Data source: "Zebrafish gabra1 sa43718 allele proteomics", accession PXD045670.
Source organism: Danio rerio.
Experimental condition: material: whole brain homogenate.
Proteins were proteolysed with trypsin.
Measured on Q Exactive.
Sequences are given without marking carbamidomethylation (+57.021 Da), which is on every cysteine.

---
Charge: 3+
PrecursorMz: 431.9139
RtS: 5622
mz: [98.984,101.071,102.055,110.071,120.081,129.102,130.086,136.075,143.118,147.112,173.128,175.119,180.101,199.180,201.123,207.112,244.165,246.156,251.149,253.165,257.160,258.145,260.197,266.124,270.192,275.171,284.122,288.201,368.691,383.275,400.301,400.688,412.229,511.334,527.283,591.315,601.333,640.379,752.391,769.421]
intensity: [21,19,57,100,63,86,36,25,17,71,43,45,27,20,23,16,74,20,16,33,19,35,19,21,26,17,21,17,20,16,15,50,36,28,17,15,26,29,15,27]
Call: LRLQEEIHQK - 0.99
PTMs: none | Formula: C56H96N18O17 | Calculated mass: 1292.7201 Da | Error: -0.2 ppm | Intensity explained: 51% | Bonds covered: 8 of 9 | Organism: Danio rerio | Precursor neutral mass: 1292.720 Da
Marked peaks:
101.071 → immonium Q
102.055 → immonium E
110.071 → immonium H
129.102 → y1-H2O
130.086 → y1-NH3
147.112 → y1
253.165 → b2-NH3
257.160 → y2-H2O
258.145 → y2-NH3
270.192 → b2
275.171 → y2
383.275 → b3
412.229 → y3
511.334 → b4
640.379 → b5
752.391 → b6-NH3
769.421 → b6